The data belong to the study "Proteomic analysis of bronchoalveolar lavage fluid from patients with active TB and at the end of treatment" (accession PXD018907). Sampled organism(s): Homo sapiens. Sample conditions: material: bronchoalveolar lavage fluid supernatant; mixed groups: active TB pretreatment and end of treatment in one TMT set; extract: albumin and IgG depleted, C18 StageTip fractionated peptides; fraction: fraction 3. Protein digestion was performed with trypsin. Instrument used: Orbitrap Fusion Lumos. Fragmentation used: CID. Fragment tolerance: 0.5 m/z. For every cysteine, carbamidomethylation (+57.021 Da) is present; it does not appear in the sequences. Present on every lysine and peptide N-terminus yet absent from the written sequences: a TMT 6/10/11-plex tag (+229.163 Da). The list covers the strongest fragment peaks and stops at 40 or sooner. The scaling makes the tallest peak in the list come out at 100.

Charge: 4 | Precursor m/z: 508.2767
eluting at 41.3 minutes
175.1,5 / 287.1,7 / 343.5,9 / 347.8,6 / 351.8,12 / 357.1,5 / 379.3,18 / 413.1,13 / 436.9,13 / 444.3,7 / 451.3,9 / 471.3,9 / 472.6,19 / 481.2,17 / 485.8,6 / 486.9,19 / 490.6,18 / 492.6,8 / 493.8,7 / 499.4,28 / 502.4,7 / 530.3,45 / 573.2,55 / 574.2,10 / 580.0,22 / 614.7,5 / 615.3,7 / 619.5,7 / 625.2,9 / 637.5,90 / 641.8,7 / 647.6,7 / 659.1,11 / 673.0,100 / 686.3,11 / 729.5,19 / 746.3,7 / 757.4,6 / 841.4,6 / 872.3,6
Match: KDGAATGVDAICTHR
Estimated probability: 0.99
Also possible: none in contention
Mods: only the fixed ones | Chemical formula: C79[13C]8H146N24[15N]2O27S | Monoisotopic mass: 2029.0781 Da | Mass error: -0.2 ppm | Backbone bonds with an ion: 9 of 14 | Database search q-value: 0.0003 | Protein: Mucin-16 (MUC16, Q8WXI7) | Protein's organism: Homo sapiens | Residues whose order the peaks leave open: K1-D2, G3-A5, T6-G7, T13-H14
Explained peaks:
y_1 +R: 175.1
y_3 +TH: 413.1
y_4 +C: 573.2
y_4^2: 287.1
y_5 +I: 686.3
y_6 +A: 757.4
y_6^2: 379.3
y_7 +D: 872.3
y_7^2: 436.9
b_2^2 +KD: 351.8
b_5^2 +GAA: 451.3
b_7^2 +TG: 530.3
b_8^2 +V: 580.0
b_9^2 +D: 637.5
b_10^2 +A: 673.0
b_11^2 +I: 729.5
y_9^3 or y_5^2: 343.5
y_4+i: 574.2